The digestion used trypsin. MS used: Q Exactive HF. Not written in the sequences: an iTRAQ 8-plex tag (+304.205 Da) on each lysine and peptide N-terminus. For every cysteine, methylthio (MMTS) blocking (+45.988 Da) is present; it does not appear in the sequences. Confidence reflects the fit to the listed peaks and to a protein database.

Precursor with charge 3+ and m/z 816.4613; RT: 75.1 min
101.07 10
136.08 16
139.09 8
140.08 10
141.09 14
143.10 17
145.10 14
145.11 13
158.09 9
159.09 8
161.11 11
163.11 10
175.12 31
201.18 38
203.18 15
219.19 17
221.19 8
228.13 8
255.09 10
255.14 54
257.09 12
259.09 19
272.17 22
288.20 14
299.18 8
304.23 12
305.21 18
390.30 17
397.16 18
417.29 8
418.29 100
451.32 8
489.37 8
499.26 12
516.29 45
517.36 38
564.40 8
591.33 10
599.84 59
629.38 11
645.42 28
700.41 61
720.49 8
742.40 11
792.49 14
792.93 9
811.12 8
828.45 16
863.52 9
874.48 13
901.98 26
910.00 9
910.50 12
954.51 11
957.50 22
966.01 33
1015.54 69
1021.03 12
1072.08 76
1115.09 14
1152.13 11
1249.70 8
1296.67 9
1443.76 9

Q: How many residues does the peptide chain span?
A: A total of 19 residues.

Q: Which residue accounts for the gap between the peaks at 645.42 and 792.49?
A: The gap is 147.07, which matches phenylalanine (F), residue mass 147.07.

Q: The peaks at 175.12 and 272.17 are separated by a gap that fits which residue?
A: Spacing 97.05 -> proline (P), residue mass 97.05.

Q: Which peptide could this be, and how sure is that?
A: LVQFATGIDNIRDAIPFPR
Match probability: 0.99

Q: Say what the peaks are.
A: 175.12 y1 | 272.17 y2 | 516.29 y4 | 629.38 y5 | 700.41 y6 | 599.84 y10 2+ | 742.40 y13 2+ | 792.93 y14 2+ | 828.45 y15 2+ | 901.98 y16 2+ | 966.01 y17 2+ | 1015.54 y18 2+ | 418.29 b1 | 517.36 b2 | 645.42 b3 | 792.49 b4 | 863.52 b5 | 1249.70 b9 | 874.48 b13 2+ | 910.00 b14 2+ | 158.09 y1-NH3 | 255.14 y2-NH3 | 499.26 y4-NH3 | 954.51 y8-NH3 | 591.33 y10-NH3 2+ | 1296.67 y11-NH3 | 957.50 y17-NH3 2+ | 390.30 a1 | 489.37 a2 | 228.13 internal VQ | 101.07 Q immonium | 305.21 cleaved tag | 910.50 b14 2+ 13C

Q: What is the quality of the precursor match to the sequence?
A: Since the calculated m/z is 816.4619, the error works out to -0.8 ppm.